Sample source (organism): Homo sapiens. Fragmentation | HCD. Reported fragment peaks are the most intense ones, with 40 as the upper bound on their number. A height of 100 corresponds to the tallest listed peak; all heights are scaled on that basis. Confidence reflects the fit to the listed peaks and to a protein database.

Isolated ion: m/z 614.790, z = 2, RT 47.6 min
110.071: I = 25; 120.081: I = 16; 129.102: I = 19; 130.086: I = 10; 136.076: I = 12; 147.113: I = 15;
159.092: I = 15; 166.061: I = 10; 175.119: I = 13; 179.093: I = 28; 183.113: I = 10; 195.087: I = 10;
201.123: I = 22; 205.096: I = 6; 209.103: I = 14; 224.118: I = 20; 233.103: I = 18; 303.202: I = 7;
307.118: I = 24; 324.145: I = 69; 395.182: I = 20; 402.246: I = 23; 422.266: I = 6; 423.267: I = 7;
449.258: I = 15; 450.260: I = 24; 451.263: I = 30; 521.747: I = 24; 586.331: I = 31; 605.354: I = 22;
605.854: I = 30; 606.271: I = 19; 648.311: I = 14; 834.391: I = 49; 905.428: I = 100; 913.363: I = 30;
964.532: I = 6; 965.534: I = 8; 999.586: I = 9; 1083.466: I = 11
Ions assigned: 175.119: y1 +R; 402.246: y3 +NI; 648.311: y5 +MD; 834.391: y6 +W; 905.428: y7 +A; 521.747: y8²⁺ +H; 324.145: b2 +WH; 395.182: b3 +A; 606.271: precursor-NH3²⁺; 209.103: int HA; 110.071: imm H; 159.092: imm W
Match: WHAWMDNIR
ID confidence: high, 99%
Mods: none
Chemical formula: C56H77N17O13S
Calculated mass: 1227.5607 Da
Cleavages seen: 6 of 8
Protein: Valine--tRNA ligase (VARS1, P26640)
Protein positions: 709-717
Taxon: Homo sapiens
Stretches of unproven order: M5-D6, N7-I8